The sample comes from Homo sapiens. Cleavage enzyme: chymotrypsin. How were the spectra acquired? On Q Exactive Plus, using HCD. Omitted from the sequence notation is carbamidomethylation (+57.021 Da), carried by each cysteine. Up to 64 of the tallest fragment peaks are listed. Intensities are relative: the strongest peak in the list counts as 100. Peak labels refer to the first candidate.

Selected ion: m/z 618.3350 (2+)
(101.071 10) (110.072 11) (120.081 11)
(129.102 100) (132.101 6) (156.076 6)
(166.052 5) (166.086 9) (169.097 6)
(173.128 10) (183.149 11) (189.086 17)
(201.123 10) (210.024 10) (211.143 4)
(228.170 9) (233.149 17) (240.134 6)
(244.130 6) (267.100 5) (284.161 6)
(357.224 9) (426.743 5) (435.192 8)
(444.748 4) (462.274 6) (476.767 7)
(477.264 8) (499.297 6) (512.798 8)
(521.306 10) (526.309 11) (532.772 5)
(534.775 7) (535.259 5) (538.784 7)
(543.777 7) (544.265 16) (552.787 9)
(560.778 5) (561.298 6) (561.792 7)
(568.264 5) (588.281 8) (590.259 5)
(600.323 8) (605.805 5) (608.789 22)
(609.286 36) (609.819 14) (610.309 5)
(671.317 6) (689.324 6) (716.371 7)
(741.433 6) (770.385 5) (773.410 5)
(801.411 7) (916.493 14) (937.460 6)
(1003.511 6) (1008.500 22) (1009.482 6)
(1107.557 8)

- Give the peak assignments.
  132.101 [y1], 211.143 [b2-NH3], 228.170 [b2], 233.149 [y2], 543.777 [b10-H2O^2+], 552.787 [b10^2+], 588.281 [b5], 609.819 [parent-NH3^2+], 716.371 [b6], 916.493 [b8], 937.460 [y8], 1003.511 [b9], 1008.500 [y9], 1107.557 [y10]

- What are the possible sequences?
  KVACEKTVSTL - almost certain, 99%